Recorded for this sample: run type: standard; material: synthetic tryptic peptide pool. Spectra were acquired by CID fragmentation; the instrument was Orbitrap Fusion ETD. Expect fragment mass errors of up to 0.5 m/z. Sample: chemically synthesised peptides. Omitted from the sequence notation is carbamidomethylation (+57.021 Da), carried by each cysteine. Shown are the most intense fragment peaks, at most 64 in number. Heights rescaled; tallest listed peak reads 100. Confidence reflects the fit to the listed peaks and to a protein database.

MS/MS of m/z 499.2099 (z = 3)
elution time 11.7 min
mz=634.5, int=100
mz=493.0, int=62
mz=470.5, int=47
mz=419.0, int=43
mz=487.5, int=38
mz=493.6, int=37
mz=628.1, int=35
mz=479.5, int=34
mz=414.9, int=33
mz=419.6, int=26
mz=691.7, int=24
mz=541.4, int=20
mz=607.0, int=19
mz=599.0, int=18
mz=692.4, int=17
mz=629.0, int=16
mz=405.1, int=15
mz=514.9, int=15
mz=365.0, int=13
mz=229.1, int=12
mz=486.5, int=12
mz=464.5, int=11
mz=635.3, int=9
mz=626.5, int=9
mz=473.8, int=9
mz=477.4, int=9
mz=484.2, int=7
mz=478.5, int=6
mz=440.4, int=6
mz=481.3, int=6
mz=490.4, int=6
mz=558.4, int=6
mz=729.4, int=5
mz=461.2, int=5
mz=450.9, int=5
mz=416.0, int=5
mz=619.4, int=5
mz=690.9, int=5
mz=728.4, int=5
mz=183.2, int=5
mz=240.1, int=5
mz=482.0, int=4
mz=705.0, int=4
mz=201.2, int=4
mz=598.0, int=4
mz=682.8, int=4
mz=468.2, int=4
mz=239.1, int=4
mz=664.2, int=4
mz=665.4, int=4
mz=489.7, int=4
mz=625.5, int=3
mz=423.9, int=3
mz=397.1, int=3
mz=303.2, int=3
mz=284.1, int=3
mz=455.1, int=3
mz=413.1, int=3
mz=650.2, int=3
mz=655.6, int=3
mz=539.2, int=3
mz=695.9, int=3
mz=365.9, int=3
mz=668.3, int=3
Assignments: {"y2": 303.2, "y8 2+": 440.4, "y10 2+": 541.4, "y11 2+": 599.0, "y12 2+": 634.5, "y13 2+": 691.7, "b2": 229.1, "b4": 414.9, "b5-H2O": 484.2, "a2": 201.2, "p-H2O 3+": 493.6, "b4 isotope": 416.0}
Candidates, best first:
1. LDADSDSGDDSDKR	very strong, 99%
PTMs: none
Chemical formula: C56H90N18O30
Theoretical neutral mass: 1494.6070 Da
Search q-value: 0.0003
Measured neutral mass: 1494.608 Da
Order taken from the database: S5-D6, S7-D12, K13-R14